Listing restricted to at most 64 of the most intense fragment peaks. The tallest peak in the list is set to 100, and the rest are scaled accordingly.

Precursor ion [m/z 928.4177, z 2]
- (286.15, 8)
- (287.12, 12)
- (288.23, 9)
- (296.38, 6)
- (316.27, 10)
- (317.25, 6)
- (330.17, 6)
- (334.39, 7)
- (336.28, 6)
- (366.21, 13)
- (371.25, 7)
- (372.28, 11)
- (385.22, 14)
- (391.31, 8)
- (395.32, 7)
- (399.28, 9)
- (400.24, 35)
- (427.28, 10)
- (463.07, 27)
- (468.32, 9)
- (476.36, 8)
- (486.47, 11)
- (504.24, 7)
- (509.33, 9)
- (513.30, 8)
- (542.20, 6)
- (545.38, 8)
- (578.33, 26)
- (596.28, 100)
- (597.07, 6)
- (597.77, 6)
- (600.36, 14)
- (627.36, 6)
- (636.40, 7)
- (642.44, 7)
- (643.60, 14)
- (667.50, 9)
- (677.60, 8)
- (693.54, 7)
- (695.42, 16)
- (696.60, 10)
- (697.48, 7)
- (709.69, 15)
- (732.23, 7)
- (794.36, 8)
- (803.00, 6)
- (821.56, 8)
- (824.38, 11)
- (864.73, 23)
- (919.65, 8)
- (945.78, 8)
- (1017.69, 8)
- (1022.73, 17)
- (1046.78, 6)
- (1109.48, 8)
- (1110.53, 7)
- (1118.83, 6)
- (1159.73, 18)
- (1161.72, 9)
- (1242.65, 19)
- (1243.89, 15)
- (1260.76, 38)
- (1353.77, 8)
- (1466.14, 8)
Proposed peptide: DSTSLDQSPTDIPVHED
Conf.: secure
Modifications: none
Chemical formula: C76H118N20O34
Calculated monoisotopic mass: 1854.8119 Da
Bond coverage: 8 of 16
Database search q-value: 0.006
Source protein: Sperm acrosome membrane-associated protein 1 (Spaca1, Q9DA48)
Protein's organism: Mus musculus
Precursor neutral mass: 1854.821 Da
Specificity: one end was not made by the enzyme
Order not shown by the fragments: D1-S4, D6-Q7, P9-T10, P13-V14, H15-D17
Peak identities:
286.15: b3-H2O
391.31: b4
400.24: y3
476.36: a5
486.47: b5-H2O
504.24: b5
578.33: y5-H2O
596.28: y5
709.69: y6
824.38: y7
919.65: p-H2O++
1022.73: y9
1109.48: y10
1110.53: y10 13C
1242.65: b12-H2O
1260.76: b12

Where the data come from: Species: Mus musculus. The protease here was trypsin. MS2 spectra: CID, acquired on LTQ Orbitrap Elite. Fragment tolerance: 0.5 m/z.